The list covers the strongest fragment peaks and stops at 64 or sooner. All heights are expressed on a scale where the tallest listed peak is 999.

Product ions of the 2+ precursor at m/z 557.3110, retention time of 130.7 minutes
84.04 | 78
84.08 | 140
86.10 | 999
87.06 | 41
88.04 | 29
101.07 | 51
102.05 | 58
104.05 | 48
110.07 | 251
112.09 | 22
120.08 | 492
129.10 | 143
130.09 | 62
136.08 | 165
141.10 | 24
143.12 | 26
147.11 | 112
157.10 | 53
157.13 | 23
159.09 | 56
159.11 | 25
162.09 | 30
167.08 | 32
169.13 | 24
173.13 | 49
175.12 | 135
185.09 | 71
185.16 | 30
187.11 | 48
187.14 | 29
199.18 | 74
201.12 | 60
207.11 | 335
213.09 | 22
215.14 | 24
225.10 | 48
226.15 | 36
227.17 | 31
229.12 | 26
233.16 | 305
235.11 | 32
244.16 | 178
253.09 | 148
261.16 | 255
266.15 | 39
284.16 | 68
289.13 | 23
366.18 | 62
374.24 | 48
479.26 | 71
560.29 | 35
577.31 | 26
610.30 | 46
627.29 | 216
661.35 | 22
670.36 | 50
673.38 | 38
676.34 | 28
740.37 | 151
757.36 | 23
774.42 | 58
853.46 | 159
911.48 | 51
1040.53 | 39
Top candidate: LFLIGTYMR
Confidence: high
Modified residues: none; Formula: C53H84N12O12S; Theoretical neutral mass: 1112.6052 Da; Source protein: ADP-ribosylation factor-like 9 (arl9, A0A671UW07); Position in protein: 223-231; Protein's organism: Sparus aurata; Observed mass: 1112.607 Da
Peak labels:
ion	m/z
imm(L/I)	86.10
imm(M)	104.05
imm(R-17)	112.09
imm(F)	120.08
imm(Y)	136.08
y1	175.12
int(LI-28)	199.18
int(LI)	227.17
a2	233.16
b2	261.16
y2-17	289.13
b3	374.24
y5	627.29
y6	740.37
y7	853.46

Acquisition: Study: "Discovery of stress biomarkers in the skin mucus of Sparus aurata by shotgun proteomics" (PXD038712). Sample origin: Sparus aurata. Digest: trypsin. The data come from Q Exactive.